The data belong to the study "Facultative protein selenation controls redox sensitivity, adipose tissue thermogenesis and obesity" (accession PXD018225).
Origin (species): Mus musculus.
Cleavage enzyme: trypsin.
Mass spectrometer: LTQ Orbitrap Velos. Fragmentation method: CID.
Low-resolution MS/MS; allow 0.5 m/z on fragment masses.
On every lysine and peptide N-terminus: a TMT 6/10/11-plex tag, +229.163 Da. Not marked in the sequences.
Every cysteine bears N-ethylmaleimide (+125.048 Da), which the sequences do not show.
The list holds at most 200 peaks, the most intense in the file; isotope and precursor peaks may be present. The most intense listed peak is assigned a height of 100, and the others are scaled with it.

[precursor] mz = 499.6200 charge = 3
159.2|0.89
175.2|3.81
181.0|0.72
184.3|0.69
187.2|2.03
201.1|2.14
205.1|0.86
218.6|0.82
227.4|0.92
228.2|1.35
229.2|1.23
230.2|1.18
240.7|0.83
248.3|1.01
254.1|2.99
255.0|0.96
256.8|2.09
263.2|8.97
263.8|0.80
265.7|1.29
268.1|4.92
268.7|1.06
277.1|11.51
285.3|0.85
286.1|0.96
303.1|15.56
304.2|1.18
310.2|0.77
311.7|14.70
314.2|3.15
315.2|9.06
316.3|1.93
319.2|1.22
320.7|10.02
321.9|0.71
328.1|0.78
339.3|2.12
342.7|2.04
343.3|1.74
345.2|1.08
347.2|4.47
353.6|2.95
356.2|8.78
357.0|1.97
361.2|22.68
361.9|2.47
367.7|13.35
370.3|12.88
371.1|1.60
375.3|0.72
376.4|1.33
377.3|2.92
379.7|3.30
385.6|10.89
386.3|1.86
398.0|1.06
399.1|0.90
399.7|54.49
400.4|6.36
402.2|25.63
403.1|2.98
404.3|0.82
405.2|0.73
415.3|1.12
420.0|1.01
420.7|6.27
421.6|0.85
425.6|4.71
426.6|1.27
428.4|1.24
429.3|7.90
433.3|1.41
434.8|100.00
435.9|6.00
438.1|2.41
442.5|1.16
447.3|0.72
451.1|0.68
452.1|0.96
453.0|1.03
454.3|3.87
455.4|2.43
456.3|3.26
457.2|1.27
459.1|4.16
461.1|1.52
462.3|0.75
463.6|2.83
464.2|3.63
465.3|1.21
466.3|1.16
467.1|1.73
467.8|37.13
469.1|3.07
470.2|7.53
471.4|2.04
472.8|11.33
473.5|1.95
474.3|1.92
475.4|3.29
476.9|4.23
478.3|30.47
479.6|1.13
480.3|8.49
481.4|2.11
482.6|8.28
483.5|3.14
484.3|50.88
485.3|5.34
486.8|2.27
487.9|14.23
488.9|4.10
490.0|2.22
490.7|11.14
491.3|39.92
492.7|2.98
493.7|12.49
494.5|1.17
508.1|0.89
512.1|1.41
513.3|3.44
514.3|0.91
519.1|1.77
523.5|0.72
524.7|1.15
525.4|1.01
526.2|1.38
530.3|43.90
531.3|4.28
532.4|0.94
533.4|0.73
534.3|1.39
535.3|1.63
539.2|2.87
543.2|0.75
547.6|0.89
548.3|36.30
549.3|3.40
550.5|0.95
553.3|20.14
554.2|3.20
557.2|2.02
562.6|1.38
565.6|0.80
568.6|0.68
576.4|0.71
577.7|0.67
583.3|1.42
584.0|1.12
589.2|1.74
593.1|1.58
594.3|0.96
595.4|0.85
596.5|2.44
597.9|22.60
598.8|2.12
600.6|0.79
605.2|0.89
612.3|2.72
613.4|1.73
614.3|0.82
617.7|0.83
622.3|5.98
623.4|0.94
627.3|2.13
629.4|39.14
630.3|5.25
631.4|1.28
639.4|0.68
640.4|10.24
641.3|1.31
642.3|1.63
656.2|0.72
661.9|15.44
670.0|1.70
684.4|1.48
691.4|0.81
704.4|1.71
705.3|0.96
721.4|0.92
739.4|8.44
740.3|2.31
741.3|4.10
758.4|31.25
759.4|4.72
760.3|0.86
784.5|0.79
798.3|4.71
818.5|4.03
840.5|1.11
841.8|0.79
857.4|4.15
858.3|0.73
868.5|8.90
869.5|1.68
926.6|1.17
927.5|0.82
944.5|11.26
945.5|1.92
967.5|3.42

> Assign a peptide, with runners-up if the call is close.
HSVSVEVQVQR
Confidence: near certain
Not ruled out: nothing close

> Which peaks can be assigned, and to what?
303.1: y2 +QR; 402.2: y3 +V; 530.3: y4 +Q; 629.4: y5 +V; 315.2: y5(2+); 758.4: y6 +E; 379.7: y6(2+); 857.4: y7 +V; 429.3: y7(2+); 944.5: y8 +S; 472.8: y8(2+); 454.3: b2 +HS; 553.3: b3 +V; 277.1: b3(2+); 640.4: b4 +S; 320.7: b4(2+); 739.4: b5 +V; 370.3: b5(2+); 868.5: b6 +E; 434.8: b6(2+); 967.5: b7 +V; 484.3: b7(2+); 548.3: b8(2+) +Q; 597.9: b9(2+) +V; 661.9: b10(2+) +Q; 622.3: b4-H2O; 361.2: b5-H2O(2+); 339.3: a1; 493.7: precursor-H2O(3+); 403.1: y3 isotope; 531.3: y4 isotope; 554.2: b3 isotope; 623.4: b4-H2O isotope; 630.3: y5 isotope; 641.3: b4 isotope; 740.3: b5 isotope; 759.4: y6 isotope; 858.3: y7 isotope; 869.5: b6 isotope; 945.5: y8 isotope

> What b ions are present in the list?
b2, b3, b4, b5, b6, b7, b8, b9 and b10.

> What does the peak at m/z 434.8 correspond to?
The signal at m/z 434.8 is annotated b6(2+): the first 6 residues (HSVSVE), charge 2+.

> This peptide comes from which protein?
Partitioning defective 3 homolog (Pard3, Q99NH2), residues 1189 to 1199.